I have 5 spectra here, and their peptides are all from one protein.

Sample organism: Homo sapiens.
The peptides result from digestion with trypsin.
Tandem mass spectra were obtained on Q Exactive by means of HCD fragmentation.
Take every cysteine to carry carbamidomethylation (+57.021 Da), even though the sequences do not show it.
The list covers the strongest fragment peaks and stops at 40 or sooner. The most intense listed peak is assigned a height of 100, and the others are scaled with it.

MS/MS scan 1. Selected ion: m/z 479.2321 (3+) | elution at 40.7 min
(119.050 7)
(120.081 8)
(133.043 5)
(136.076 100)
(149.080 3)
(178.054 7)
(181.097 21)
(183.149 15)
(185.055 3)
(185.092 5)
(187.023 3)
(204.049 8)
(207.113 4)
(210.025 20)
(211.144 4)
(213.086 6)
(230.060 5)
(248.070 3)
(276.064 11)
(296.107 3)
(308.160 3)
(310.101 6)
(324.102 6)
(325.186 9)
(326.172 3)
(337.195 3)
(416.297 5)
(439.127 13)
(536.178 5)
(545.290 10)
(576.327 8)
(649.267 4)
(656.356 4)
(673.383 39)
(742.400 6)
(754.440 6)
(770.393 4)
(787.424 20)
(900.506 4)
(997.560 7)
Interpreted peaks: 416.297 (y3), 576.327 (y4), 673.383 (y5), 337.195 (y5^2+), 787.424 (y6), 900.506 (y7), 997.560 (y8), 324.102 (b2), 439.127 (b3), 536.178 (b4), 649.267 (b5), 656.356 (y5-17), 770.393 (y6-17), 296.107 (a2), 183.149 (int. PI-28), 185.092 (int. DP-28), 211.144 (int. PI), 213.086 (int. DP), 248.070 (int. CD-28), 276.064 (int. CD), 325.186 (int. PIN), 326.172 (int. DPI), 133.043 (C(cam) immonium), 136.076 (Y immonium)
Plausible peptides:
1. YCDPINPCLRK (0.99)

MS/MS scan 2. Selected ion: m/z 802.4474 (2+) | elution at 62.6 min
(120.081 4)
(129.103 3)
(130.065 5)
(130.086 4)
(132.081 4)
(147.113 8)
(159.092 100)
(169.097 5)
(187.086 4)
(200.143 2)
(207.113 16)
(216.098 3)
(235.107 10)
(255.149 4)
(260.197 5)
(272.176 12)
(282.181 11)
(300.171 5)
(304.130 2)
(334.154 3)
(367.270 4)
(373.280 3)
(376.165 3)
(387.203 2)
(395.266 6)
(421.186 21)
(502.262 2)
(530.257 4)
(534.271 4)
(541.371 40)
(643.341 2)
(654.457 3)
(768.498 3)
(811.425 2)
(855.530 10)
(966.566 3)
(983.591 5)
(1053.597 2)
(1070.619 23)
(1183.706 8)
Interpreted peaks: 147.113 (y1), 260.197 (y2), 373.280 (y3), 541.371 (y5), 654.457 (y6), 768.498 (y7), 855.530 (y8), 983.591 (y9), 1070.619 (y10), 1183.706 (y11), 235.107 (b2), 421.186 (b3), 534.271 (b4), 129.103 (y1-18), 130.086 (y1-17), 966.566 (y9-17), 1053.597 (y10-17), 207.113 (a2), 169.097 (int. PA), 216.098 (int. SQ), 272.176 (int. WL-28), 282.181 (int. IPA), 300.171 (int. WL), 334.154 (int. FW), 387.203 (int. WLS), 395.266 (int. IPAL), 120.081 (F immonium), 159.092 (W immonium)
Plausible peptides:
1. SFWLSQSNIPALIK (0.99)

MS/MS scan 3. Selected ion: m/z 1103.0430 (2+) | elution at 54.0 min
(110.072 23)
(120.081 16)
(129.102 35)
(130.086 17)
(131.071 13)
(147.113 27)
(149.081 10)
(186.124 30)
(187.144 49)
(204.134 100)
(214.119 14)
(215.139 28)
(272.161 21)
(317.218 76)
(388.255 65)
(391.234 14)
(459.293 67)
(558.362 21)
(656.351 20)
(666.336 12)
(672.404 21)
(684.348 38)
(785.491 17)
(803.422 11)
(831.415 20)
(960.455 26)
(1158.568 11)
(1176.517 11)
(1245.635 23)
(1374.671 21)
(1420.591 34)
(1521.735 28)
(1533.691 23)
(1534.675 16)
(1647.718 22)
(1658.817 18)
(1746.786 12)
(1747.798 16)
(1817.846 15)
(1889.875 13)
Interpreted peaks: 147.113 (y1), 204.134 (y2), 317.218 (y3), 388.255 (y4), 459.293 (y5), 558.362 (y6), 672.404 (y7), 785.491 (y8), 1245.635 (y12), 1374.671 (y13), 1521.735 (y14), 1658.817 (y15), 215.139 (b2), 272.161 (b3), 684.348 (b6), 831.415 (b7), 960.455 (b8), 1420.591 (b12), 1533.691 (b13), 1647.718 (b14), 1746.786 (b15), 1817.846 (b16), 129.102 (y1-18), 130.086 (y1-17), 186.124 (y2-18), 666.336 (b6-18), 187.144 (a2), 656.351 (a6), 803.422 (a7), 214.119 (int. NV), 110.072 (H immonium), 120.081 (F immonium), 1747.798 (b15 13C)
Plausible peptides:
1. TIGFQHFESEEDINVAALGK (0.99)

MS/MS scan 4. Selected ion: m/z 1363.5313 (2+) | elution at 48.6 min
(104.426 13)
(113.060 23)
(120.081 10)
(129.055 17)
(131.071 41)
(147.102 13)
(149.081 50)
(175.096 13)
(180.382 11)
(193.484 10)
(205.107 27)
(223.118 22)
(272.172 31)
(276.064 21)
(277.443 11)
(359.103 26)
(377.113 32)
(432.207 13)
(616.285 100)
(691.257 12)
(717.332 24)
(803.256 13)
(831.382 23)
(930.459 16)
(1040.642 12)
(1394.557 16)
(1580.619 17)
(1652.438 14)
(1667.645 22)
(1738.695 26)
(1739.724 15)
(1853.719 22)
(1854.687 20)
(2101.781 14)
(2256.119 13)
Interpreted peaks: 272.172 (y2), 432.207 (y3), 616.285 (y5), 717.332 (y6), 831.382 (y7), 930.459 (y8), 1394.557 (y12), 1580.619 (y14), 1667.645 (y15), 1738.695 (y16), 1853.719 (y17), 276.064 (b2), 377.113 (b3), 359.103 (b3-18), 120.081 (F immonium)
Plausible peptides:
1. CDTFTTFDASGECGSCVNTPSCPR (0.99)

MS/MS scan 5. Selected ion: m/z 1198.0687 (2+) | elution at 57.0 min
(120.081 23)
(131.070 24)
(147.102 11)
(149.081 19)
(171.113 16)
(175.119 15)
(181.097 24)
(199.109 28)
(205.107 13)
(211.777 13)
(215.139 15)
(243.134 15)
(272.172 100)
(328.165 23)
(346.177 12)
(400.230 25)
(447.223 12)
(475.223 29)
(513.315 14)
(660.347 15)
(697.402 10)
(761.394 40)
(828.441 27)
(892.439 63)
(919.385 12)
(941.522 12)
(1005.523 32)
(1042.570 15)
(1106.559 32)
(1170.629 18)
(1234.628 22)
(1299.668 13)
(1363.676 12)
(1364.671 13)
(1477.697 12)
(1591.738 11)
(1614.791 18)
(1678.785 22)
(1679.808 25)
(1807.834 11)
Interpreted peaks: 175.119 (y1), 272.172 (y2), 400.230 (y3), 513.315 (y4), 660.347 (y5), 761.394 (y6), 892.439 (y7), 1005.523 (y8), 1106.559 (y9), 1234.628 (y10), 1363.676 (y11), 1678.785 (y14), 1807.834 (y15), 243.134 (b2), 697.402 (y6-64), 828.441 (y7-64), 941.522 (y8-64), 1042.570 (y9-64), 1170.629 (y10-64), 1299.668 (y11-64), 1614.791 (y14-64), 215.139 (a2), 171.113 (int. PT-28), 181.097 (int. PT-18), 199.109 (int. PT), 328.165 (int. PTF-18), 346.177 (int. PTF), 120.081 (F immonium), 1364.671 (y11 13C)
Plausible peptides:
1. LEPTFESNNEQTIMTM[+15.9949]LQPR (0.99)

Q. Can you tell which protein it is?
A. Stabilin-2 (STAB2, Q8WWQ8).